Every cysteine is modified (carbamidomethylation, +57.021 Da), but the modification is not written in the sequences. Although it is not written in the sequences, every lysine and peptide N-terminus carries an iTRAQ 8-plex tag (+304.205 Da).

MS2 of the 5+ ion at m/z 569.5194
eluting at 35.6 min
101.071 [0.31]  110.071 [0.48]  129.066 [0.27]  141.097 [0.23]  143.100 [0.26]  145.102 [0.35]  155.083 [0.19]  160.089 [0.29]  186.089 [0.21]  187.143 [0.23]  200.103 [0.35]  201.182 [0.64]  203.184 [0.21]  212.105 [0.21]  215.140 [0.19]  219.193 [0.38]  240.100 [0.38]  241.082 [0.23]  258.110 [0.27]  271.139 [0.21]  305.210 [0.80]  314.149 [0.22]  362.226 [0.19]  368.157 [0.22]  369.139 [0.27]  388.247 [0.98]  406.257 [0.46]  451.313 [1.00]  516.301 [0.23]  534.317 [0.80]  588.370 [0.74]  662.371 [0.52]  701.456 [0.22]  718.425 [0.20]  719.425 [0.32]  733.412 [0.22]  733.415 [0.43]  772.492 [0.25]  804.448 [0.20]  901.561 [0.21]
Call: TQQAAQANITLQEQIEAIHK
Confidence: 90%
Modified residues: only the fixed ones | Molecular formula: C109[13C]14H207N35[15N]2O39 | Mass error: -5.5 ppm | Matched intensity: 46% | Bond coverage: 9 of 19 | Observed mass: 2842.561 Da | Residues the ladder does not order: Q6-E16
Explained peaks: 101.071 -> immonium Q, 110.071 -> immonium H, 271.139 -> int(QAA), 305.210 -> intact tag, 406.257 -> b1, 451.313 -> y1, 516.301 -> b2-H2O, 534.317 -> b2, 588.370 -> y2, 662.371 -> b3, 701.456 -> y3, 733.415 -> b4, 772.492 -> y4, 804.448 -> b5

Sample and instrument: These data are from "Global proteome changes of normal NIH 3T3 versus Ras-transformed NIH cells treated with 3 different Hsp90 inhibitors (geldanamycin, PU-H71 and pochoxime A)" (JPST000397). This sample is of Mus musculus origin. An isogenic pair of normal and Ras-transformed NIH-3T3 mouse fibroblasts was used to test how three chemically different Hsp90 inhibitors (geldanamycin, PU-H71, pochoxime A) change the proteome, and whether transformed cells are more sensitive. Cells were treated at IC25 doses or with DMSO for 24 h, and the eight conditions were multiplexed with iTRAQ 8-plex in three biological experiments, each fractionated before LC-MS/MS. Sample details: material: cultured fibroblast cells; time: 24 h treatment; medium: DMEM with 10% fetal bovine serum; mixed in run: normal NIH-3T3 and Ras-transformed NIH-3T3 cells treated with vehicle (DMSO), geldanamycin, PU-H71 or pochoxime A. The digestion used trypsin. Instrument for these spectra: TripleTOF 5600.